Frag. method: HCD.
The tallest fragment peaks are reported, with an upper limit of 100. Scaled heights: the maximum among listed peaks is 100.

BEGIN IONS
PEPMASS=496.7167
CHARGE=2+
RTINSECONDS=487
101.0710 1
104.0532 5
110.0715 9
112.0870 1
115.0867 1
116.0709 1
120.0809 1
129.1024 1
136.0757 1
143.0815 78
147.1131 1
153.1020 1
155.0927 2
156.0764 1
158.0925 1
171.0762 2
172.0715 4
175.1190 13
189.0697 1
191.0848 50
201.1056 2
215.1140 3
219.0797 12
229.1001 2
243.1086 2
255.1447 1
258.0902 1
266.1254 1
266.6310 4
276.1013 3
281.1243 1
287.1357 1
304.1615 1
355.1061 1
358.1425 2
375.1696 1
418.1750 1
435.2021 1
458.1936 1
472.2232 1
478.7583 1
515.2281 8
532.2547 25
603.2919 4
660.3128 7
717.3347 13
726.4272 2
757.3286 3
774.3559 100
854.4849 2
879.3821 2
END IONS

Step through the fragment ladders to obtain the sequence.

The precursor at m/z 496.7167, charge 2+, has a neutral mass of 991.419 Da.

The y-ion series, read from the C-terminus, with a start of 19.018 (water plus a proton):
y1 175.1190: +156.1012 = R
y2 304.1615: +129.0425 = E
y3 435.2021: +131.0406 = M
y4 532.2547: +97.0526 = P
y5 603.2919: +71.0372 = A
y6 660.3128: +57.0209 = G
y7 717.3347: +57.0219 = G
y8 774.3559: +57.0212 = G
Beyond the last y ion, up to the whole peptide (MH+): 218.07 = a mass that would fit A + M(+15.99), or M + S

Series: b; read from: N-terminus; start: a proton (1.007):
b2 219.0797: +218.0724 = a mass that would fit A + M(+15.99), or M + S
b3 276.1013: +57.0216 = G

What the steps support is (218.0724 Da)GGGAPMER; they leave the rest open.

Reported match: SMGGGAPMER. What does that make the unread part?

218.0724: SM, 218.073 by calculation
Peptide mass: 991.422 Da (calculated).

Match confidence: secure, 99%
Fragment assignments:
  774.3559 y8+
  191.0848 a2+
  532.2547 y4+
  175.1190 y1+
  717.3347 y7+
  219.0797 b2+
  515.2281 y4-NH3+
  660.3128 y6+
  104.0532 imm M
  603.2919 y5+
  172.0715 int. GGG
  757.3286 y8-NH3+
  276.1013 b3+
  243.1086 int. GGGA
  358.1425 int. PME
  229.1001 int. PM
  201.1056 int. PM-CO
  158.0925 y1-NH3+
  304.1615 y2+
  287.1357 y2-NH3+
  435.2021 y3+
  189.0697 int. MG
  258.0902 b3-H2O+
  418.1750 y3-NH3+
  112.0870 imm R-NH3